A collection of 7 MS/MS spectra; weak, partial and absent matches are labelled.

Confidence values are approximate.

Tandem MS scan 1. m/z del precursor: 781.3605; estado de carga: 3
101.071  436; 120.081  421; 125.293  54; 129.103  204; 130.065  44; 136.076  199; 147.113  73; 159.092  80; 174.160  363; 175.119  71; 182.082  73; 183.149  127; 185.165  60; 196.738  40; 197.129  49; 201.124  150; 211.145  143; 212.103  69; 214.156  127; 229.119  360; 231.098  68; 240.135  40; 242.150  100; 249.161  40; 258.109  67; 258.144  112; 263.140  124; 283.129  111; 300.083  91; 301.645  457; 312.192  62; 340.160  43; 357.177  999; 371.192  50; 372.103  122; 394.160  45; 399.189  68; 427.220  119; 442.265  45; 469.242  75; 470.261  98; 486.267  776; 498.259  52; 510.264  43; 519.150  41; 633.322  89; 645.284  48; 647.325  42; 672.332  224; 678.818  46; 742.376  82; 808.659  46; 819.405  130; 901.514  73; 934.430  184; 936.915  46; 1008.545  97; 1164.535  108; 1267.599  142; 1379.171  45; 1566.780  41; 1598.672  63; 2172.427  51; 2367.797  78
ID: VEQLPLTDAM[+15.9949]FM[+15.9949]DFGEPNQK
Estimated confidence: high, 90%
Mass error: -0.4 ppm
Peak labels:
101.071  436 "Q immonium"; 120.081  421 "F immonium"; 125.293  54 "unknown"; 129.103  204 "y1-H2O"; 130.065  44 "unknown"; 136.076  199 "unknown"; 147.113  73 "y1"; 159.092  80 "unknown"; 174.160  363 "unknown"; 175.119  71 "unknown"; 182.082  73 "unknown"; 183.149  127 "internal LP-CO"; 185.165  60 "unknown"; 196.738  40 "unknown"; 197.129  49 "unknown"; 201.124  150 "a2"; 211.145  143 "internal LP"; 212.103  69 "internal PN"; 214.156  127 "internal QL-CO"; 229.119  360 "b2"; 231.098  68 "unknown"; 240.135  40 "unknown"; 242.150  100 "internal QL"; 249.161  40 "unknown"; 258.109  67 "internal EQ"; 258.144  112 "y2-NH3"; 263.140  124 "unknown"; 283.129  111 "unknown"; 300.083  91 "unknown"; 301.645  457 "unknown"; 312.192  62 "internal PLT"; 340.160  43 "internal PNQ"; 357.177  999 "b3"; 371.192  50 "internal EQL"; 372.103  122 "unknown"; 394.160  45 "unknown"; 399.189  68 "unknown"; 427.220  119 "internal PLTD"; 442.265  45 "a4"; 469.242  75 "y4-NH3"; 470.261  98 "b4"; 486.267  776 "y4"; 498.259  52 "internal PLTDA"; 510.264  43 "unknown"; 519.150  41 "unknown"; 633.322  89 "unknown"; 645.284  48 "unknown"; 647.325  42 "unknown"; 672.332  224 "y6"; 678.818  46 "unknown"; 742.376  82 "unknown"; 808.659  46 "unknown"; 819.405  130 "y7"; 901.514  73 "unknown"; 934.430  184 "y8"; 936.915  46 "y16^2"; 1008.545  97 "unknown"; 1164.535  108 "y10-CH4SO"; 1267.599  142 "unknown"; 1379.171  45 "unknown"; 1566.780  41 "unknown"; 1598.672  63 "y14-CH4SO"; 2172.427  51 "unknown"; 2367.797  78 "unknown"

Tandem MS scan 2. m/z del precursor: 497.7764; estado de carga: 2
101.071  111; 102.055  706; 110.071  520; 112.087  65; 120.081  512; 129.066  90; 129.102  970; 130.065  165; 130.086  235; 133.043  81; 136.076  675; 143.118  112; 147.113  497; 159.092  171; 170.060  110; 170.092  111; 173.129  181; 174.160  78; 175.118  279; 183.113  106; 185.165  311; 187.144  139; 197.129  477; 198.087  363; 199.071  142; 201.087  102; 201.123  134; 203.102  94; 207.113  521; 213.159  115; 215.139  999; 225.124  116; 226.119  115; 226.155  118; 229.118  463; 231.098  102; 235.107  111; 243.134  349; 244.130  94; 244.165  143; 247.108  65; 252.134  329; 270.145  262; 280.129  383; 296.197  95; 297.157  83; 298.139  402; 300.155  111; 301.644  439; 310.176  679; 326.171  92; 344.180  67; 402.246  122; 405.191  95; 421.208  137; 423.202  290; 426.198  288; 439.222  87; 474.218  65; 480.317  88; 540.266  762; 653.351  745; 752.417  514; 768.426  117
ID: ELVITEYK
Estimated confidence: high, 95%
Mass error: -0.0 ppm | Source protein: Coactosin-like protein (cotl1.L, Q7ZWM5) | Protein positions: 111-118
Peak labels:
101.071  111 "unknown"; 102.055  706 "a1"; 110.071  520 "unknown"; 112.087  65 "unknown"; 120.081  512 "unknown"; 129.066  90 "unknown"; 129.102  970 "y1-H2O"; 130.065  165 "unknown"; 130.086  235 "y1-NH3"; 133.043  81 "unknown"; 136.076  675 "Y immonium"; 143.118  112 "unknown"; 147.113  497 "y1"; 159.092  171 "unknown"; 170.060  110 "unknown"; 170.092  111 "unknown"; 173.129  181 "unknown"; 174.160  78 "unknown"; 175.118  279 "unknown"; 183.113  106 "unknown"; 185.165  311 "unknown"; 187.144  139 "unknown"; 197.129  477 "unknown"; 198.087  363 "unknown"; 199.071  142 "unknown"; 201.087  102 "unknown"; 201.123  134 "unknown"; 203.102  94 "unknown"; 207.113  521 "unknown"; 213.159  115 "unknown"; 215.139  999 "a2"; 225.124  116 "b2-H2O"; 226.119  115 "unknown"; 226.155  118 "unknown"; 229.118  463 "unknown"; 231.098  102 "unknown"; 235.107  111 "unknown"; 243.134  349 "b2"; 244.130  94 "unknown"; 244.165  143 "unknown"; 247.108  65 "unknown"; 252.134  329 "unknown"; 270.145  262 "unknown"; 280.129  383 "unknown"; 296.197  95 "unknown"; 297.157  83 "unknown"; 298.139  402 "unknown"; 300.155  111 "unknown"; 301.644  439 "unknown"; 310.176  679 "y2"; 326.171  92 "internal ITE-H2O"; 344.180  67 "internal ITE"; 402.246  122 "unknown"; 405.191  95 "unknown"; 421.208  137 "y3-H2O"; 423.202  290 "unknown"; 426.198  288 "unknown"; 439.222  87 "y3"; 474.218  65 "unknown"; 480.317  88 "unknown"; 540.266  762 "y4"; 653.351  745 "y5"; 752.417  514 "y6"; 768.426  117 "unknown"

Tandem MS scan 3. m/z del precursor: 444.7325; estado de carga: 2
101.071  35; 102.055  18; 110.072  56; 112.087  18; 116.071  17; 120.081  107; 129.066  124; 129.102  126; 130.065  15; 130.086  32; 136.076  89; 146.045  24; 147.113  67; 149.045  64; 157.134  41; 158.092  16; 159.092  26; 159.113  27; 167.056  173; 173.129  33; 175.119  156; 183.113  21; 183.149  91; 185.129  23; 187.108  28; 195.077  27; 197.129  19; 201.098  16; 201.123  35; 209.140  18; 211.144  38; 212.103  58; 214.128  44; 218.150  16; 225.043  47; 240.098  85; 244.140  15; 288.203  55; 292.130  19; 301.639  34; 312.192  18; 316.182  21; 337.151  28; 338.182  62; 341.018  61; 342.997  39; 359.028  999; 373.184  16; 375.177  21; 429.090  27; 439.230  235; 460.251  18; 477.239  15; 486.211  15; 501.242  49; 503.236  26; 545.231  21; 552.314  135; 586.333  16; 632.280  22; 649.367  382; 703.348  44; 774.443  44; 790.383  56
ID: [-17.0265]-QQPLTYR
Estimated confidence: moderate, 80%
Peak labels:
101.071  35 "Q immonium"; 102.055  18 "unknown"; 110.072  56 "unknown"; 112.087  18 "R-NH3 immonium"; 116.071  17 "unknown"; 120.081  107 "unknown"; 129.066  124 "unknown"; 129.102  126 "unknown"; 130.065  15 "unknown"; 130.086  32 "unknown"; 136.076  89 "Y immonium"; 146.045  24 "unknown"; 147.113  67 "unknown"; 149.045  64 "unknown"; 157.134  41 "unknown"; 158.092  16 "y1-NH3"; 159.092  26 "unknown"; 159.113  27 "unknown"; 167.056  173 "unknown"; 173.129  33 "unknown"; 175.119  156 "y1"; 183.113  21 "unknown"; 183.149  91 "unknown"; 185.129  23 "unknown"; 187.108  28 "unknown"; 195.077  27 "unknown"; 197.129  19 "unknown"; 201.098  16 "unknown"; 201.123  35 "unknown"; 209.140  18 "unknown"; 211.144  38 "unknown"; 212.103  58 "a2"; 214.128  44 "unknown"; 218.150  16 "unknown"; 225.043  47 "unknown"; 240.098  85 "b2"; 244.140  15 "unknown"; 288.203  55 "unknown"; 292.130  19 "unknown"; 301.639  34 "unknown"; 312.192  18 "internal PLT"; 316.182  21 "y5-H2O^2"; 337.151  28 "b3"; 338.182  62 "y2"; 341.018  61 "unknown"; 342.997  39 "unknown"; 359.028  999 "unknown"; 373.184  16 "unknown"; 375.177  21 "unknown"; 429.090  27 "unknown"; 439.230  235 "y3"; 460.251  18 "unknown"; 477.239  15 "unknown"; 486.211  15 "unknown"; 501.242  49 "unknown"; 503.236  26 "unknown"; 545.231  21 "unknown"; 552.314  135 "y4"; 586.333  16 "unknown"; 632.280  22 "unknown"; 649.367  382 "y5"; 703.348  44 "unknown"; 774.443  44 "unknown"; 790.383  56 "unknown"

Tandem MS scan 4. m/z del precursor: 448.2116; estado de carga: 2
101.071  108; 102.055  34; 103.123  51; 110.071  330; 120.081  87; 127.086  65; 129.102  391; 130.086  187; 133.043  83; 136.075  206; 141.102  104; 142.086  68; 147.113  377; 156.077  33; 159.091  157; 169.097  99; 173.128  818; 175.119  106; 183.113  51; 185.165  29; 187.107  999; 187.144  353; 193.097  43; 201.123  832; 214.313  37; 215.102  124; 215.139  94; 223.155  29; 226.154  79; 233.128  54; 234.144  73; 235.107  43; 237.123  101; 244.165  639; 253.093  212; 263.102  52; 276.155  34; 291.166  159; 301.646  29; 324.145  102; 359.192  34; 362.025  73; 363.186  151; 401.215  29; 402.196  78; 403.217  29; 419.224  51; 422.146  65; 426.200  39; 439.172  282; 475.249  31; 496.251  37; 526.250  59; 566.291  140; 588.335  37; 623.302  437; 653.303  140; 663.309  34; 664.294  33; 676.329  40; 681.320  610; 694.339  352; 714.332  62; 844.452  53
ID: DVDFQGSK
Estimated confidence: high, 95%
Mass error: +0.4 ppm
Peak labels:
101.071  108 "Q immonium"; 102.055  34 "unknown"; 103.123  51 "unknown"; 110.071  330 "unknown"; 120.081  87 "F immonium"; 127.086  65 "unknown"; 129.102  391 "y1-H2O"; 130.086  187 "y1-NH3"; 133.043  83 "unknown"; 136.075  206 "unknown"; 141.102  104 "unknown"; 142.086  68 "unknown"; 147.113  377 "y1"; 156.077  33 "unknown"; 159.091  157 "unknown"; 169.097  99 "unknown"; 173.128  818 "unknown"; 175.119  106 "unknown"; 183.113  51 "unknown"; 185.165  29 "unknown"; 187.107  999 "a2"; 187.144  353 "unknown"; 193.097  43 "unknown"; 201.123  832 "unknown"; 214.313  37 "unknown"; 215.102  124 "b2"; 215.139  94 "unknown"; 223.155  29 "unknown"; 226.154  79 "unknown"; 233.128  54 "unknown"; 234.144  73 "y2"; 235.107  43 "unknown"; 237.123  101 "unknown"; 244.165  639 "unknown"; 253.093  212 "unknown"; 263.102  52 "unknown"; 276.155  34 "unknown"; 291.166  159 "y3"; 301.646  29 "unknown"; 324.145  102 "unknown"; 359.192  34 "unknown"; 362.025  73 "unknown"; 363.186  151 "unknown"; 401.215  29 "y4-H2O"; 402.196  78 "y4-NH3"; 403.217  29 "unknown"; 419.224  51 "y4"; 422.146  65 "unknown"; 426.200  39 "unknown"; 439.172  282 "unknown"; 475.249  31 "unknown"; 496.251  37 "unknown"; 526.250  59 "unknown"; 566.291  140 "y5"; 588.335  37 "unknown"; 623.302  437 "unknown"; 653.303  140 "unknown"; 663.309  34 "y6-H2O"; 664.294  33 "y6-NH3"; 676.329  40 "unknown"; 681.320  610 "y6"; 694.339  352 "unknown"; 714.332  62 "unknown"; 844.452  53 "unknown"

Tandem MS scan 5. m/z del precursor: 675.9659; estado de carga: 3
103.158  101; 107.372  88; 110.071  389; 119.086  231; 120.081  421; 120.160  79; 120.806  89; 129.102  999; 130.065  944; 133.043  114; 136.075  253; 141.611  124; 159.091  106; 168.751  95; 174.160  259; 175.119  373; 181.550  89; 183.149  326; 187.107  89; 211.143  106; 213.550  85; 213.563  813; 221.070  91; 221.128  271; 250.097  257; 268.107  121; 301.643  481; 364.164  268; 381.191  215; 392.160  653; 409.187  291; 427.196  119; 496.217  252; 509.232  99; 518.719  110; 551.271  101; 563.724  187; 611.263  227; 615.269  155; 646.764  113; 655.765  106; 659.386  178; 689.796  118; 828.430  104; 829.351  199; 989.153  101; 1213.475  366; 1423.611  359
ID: none found

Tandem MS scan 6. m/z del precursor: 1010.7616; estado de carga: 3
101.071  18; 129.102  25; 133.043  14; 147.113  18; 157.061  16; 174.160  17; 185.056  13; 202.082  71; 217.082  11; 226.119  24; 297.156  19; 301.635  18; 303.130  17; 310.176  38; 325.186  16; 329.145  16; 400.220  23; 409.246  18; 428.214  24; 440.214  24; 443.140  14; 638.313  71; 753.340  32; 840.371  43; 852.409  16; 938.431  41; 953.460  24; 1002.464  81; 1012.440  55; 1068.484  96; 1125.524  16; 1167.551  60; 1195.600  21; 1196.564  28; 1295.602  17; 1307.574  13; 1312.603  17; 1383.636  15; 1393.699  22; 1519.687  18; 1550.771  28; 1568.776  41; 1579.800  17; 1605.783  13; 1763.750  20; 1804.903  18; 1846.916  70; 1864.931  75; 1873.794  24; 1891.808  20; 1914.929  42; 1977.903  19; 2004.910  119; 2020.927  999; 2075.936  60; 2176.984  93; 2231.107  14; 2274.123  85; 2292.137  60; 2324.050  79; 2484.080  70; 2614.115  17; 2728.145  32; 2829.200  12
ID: SNTDEC[+57.0215]FTAIQEDHADAIC[+57.0215]VDGGDVYK
Estimated confidence: very high, 99%
Mass error: -0.8 ppm
Peak labels:
101.071  18 "Q immonium"; 129.102  25 "y1-H2O"; 133.043  14 "C(cam) immonium"; 147.113  18 "y1"; 157.061  16 "unknown"; 174.160  17 "unknown"; 185.056  13 "b2-NH3"; 202.082  71 "b2"; 217.082  11 "unknown"; 226.119  24 "unknown"; 297.156  19 "unknown"; 301.635  18 "unknown"; 303.130  17 "b3"; 310.176  38 "y2"; 325.186  16 "unknown"; 329.145  16 "internal VDGG"; 400.220  23 "unknown"; 409.246  18 "y3"; 428.214  24 "unknown"; 440.214  24 "unknown"; 443.140  14 "unknown"; 638.313  71 "y6"; 753.340  32 "y7"; 840.371  43 "unknown"; 852.409  16 "y8"; 938.431  41 "unknown"; 953.460  24 "unknown"; 1002.464  81 "unknown"; 1012.440  55 "y9"; 1068.484  96 "unknown"; 1125.524  16 "y10"; 1167.551  60 "unknown"; 1195.600  21 "unknown"; 1196.564  28 "y11"; 1295.602  17 "unknown"; 1307.574  13 "unknown"; 1312.603  17 "unknown"; 1383.636  15 "unknown"; 1393.699  22 "unknown"; 1519.687  18 "y14"; 1550.771  28 "unknown"; 1568.776  41 "unknown"; 1579.800  17 "unknown"; 1605.783  13 "unknown"; 1763.750  20 "y16"; 1804.903  18 "unknown"; 1846.916  70 "unknown"; 1864.931  75 "unknown"; 1873.794  24 "y17-H2O"; 1891.808  20 "y17"; 1914.929  42 "unknown"; 1977.903  19 "unknown"; 2004.910  119 "y18"; 2020.927  999 "unknown"; 2075.936  60 "y19"; 2176.984  93 "y20"; 2231.107  14 "unknown"; 2274.123  85 "unknown"; 2292.137  60 "unknown"; 2324.050  79 "y21"; 2484.080  70 "y22"; 2614.115  17 "unknown"; 2728.145  32 "y24"; 2829.200  12 "y25"

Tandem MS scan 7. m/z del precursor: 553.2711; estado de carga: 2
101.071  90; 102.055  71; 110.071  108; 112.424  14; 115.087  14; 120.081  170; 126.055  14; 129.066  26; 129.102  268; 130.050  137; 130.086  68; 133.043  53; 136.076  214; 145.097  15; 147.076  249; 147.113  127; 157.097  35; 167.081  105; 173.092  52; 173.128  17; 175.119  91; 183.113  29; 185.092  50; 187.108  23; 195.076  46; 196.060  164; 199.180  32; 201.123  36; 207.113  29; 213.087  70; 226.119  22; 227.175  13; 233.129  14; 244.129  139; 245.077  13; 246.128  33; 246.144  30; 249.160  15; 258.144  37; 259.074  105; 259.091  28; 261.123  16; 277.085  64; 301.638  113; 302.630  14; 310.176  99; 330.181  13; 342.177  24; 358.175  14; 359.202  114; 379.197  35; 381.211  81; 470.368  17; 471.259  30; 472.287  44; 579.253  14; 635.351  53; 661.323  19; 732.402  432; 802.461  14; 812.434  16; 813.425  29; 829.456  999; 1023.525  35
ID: EM[+15.9949]PPYLPSR
Estimated confidence: high, 95%
Mass error: +0.2 ppm | Source protein: LRRNT domain-containing protein (prelp.S, A0A974HVP4) | Protein positions: 155-163
Peak labels:
101.071  90 "unknown"; 102.055  71 "a1"; 110.071  108 "unknown"; 112.424  14 "unknown"; 115.087  14 "unknown"; 120.081  170 "unknown"; 126.055  14 "unknown"; 129.066  26 "unknown"; 129.102  268 "unknown"; 130.050  137 "unknown"; 130.086  68 "unknown"; 133.043  53 "unknown"; 136.076  214 "Y immonium"; 145.097  15 "unknown"; 147.076  249 "unknown"; 147.113  127 "unknown"; 157.097  35 "internal PS-CO"; 167.081  105 "internal PS-H2O"; 173.092  52 "unknown"; 173.128  17 "unknown"; 175.119  91 "y1"; 183.113  29 "unknown"; 185.092  50 "internal PS"; 187.108  23 "unknown"; 195.076  46 "unknown"; 196.060  164 "unknown"; 199.180  32 "unknown"; 201.123  36 "unknown"; 207.113  29 "unknown"; 213.087  70 "b2-CH4SO"; 226.119  22 "unknown"; 227.175  13 "unknown"; 233.129  14 "internal PY-CO"; 244.129  139 "unknown"; 245.077  13 "unknown"; 246.128  33 "unknown"; 246.144  30 "unknown"; 249.160  15 "unknown"; 258.144  37 "unknown"; 259.074  105 "b2-H2O"; 259.091  28 "unknown"; 261.123  16 "internal PY"; 277.085  64 "b2"; 301.638  113 "unknown"; 302.630  14 "unknown"; 310.176  99 "unknown"; 330.181  13 "unknown"; 342.177  24 "y3-NH3"; 358.175  14 "internal PPY"; 359.202  114 "y3"; 379.197  35 "unknown"; 381.211  81 "unknown"; 470.368  17 "unknown"; 471.259  30 "internal PPYL"; 472.287  44 "y4"; 579.253  14 "unknown"; 635.351  53 "y5"; 661.323  19 "unknown"; 732.402  432 "y6"; 802.461  14 "unknown"; 812.434  16 "y7-NH3"; 813.425  29 "unknown"; 829.456  999 "y7"; 1023.525  35 "unknown"

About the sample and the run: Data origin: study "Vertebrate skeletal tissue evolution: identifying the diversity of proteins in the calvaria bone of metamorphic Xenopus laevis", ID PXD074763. Sample source (organism): Xenopus laevis. The study characterises the protein composition of calvaria (frontoparietal) bone from metamorphic Xenopus laevis tadpoles, to compare variation between sister proteins produced by gene duplication. Bone matrix proteins were extracted sequentially with guanidine (E1) and then EDTA (E2) and analysed by shotgun proteomics. Enzyme: trypsin. The data come from Q Exactive HF-X. Multiply charged fragments may be listed at their singly charged m/z, since the data were charge-deconvoluted.